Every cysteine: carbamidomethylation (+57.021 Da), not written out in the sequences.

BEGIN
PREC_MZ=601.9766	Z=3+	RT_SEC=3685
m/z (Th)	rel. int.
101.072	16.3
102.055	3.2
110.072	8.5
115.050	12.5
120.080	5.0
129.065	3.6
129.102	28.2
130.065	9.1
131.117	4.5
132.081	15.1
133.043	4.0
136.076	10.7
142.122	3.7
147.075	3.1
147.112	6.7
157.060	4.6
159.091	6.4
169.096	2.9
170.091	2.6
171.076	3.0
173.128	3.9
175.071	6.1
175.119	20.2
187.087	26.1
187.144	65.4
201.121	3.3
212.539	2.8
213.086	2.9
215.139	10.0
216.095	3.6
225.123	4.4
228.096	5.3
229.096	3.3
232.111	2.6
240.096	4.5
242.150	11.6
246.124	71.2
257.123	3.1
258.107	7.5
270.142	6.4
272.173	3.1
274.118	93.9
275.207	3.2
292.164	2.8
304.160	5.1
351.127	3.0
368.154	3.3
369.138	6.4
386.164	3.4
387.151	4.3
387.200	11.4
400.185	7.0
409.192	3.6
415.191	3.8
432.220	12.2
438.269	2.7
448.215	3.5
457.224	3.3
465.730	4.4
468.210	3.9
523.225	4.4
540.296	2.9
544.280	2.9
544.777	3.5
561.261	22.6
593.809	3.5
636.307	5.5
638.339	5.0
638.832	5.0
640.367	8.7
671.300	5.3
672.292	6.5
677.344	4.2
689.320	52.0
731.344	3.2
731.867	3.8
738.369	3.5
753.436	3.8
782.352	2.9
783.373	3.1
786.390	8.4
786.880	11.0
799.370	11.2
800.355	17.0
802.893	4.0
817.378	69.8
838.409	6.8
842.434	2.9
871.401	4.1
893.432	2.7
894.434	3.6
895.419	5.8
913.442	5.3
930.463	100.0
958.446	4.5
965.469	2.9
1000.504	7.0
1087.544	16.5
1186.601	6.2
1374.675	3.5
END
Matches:
1. TIQSSTVSSCITTYKK [very strong]
Modified residues: only the fixed ones | Theoretical neutral mass: 1802.9084 Da | Explained intensity: 21% | Cleavages seen: 10 of 15 | Measured neutral mass: 1802.908 Da
Marked peaks: 147.112 = y1, 275.207 = y2, 438.269 = y3, 640.367 = y5, 753.436 = y6, 1000.504 = y8, 1087.544 = y9, 544.280 = y9²⁺, 1186.601 = y10, 593.809 = y10²⁺, 1374.675 = y12, 215.139 = b2, 129.102 = y1-H2O, 786.880 = y14-NH3²⁺, 786.390 = b8-H2O, 187.144 = a2, 101.072 = Q immonium, 133.043 = C(cam) immonium, 136.076 = Y immonium, 544.777 = y9²⁺ M+1
Probable second peptide in the scan: SWLQQEQER, charge 2, m/z 602.29; its peaks: 175.119 = y1, 274.118 = b2, 304.160 = y2, 387.200 = b3, 432.220 = y3, 561.261 = y4, 689.320 = y5, 817.378 = y6, 930.463 = y7

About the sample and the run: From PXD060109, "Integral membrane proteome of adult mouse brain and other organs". Sample origin: Mus musculus. The sample: genotype: wild type; material: forebrain; extract: integral membrane fraction (carbonate-extracted); time: adult. Protease for the digest: trypsin.